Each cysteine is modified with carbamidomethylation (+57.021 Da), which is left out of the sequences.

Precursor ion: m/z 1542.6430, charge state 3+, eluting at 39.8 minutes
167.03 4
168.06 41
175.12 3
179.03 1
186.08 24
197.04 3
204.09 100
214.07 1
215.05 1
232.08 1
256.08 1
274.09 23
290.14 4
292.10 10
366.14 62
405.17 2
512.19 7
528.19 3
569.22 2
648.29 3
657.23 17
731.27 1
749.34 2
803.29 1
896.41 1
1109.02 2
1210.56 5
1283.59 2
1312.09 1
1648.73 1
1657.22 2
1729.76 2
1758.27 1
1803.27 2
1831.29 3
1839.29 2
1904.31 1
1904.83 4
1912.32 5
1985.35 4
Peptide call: SLGSGGSVSQLFSNFTGSVDDR plus an N-glycan near 2409 Da; its composition is open (confidence 0.90)
Observed mass: 4624.907 Da
Matched peaks:
168.06	HexNAc-2H2O oxonium
175.12	y1
186.08	HexNAc-H2O oxonium
204.09	HexNAc oxonium
274.09	NeuAc-H2O oxonium
290.14	y2
292.10	NeuAc oxonium
366.14	HexHexNAc oxonium
405.17	y3
512.19	HexHexNAcFuc oxonium
528.19	Hex2HexNAc oxonium
648.29	y6
657.23	HexHexNAcNeuAc oxonium
749.34	y7
896.41	y8
1109.02	Y0++
1210.56	Y1++
1283.59	Y1+Fuc++
1312.09	Y2++

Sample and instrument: Digestion: trypsin. The technique used to fragment the peptides was HCD.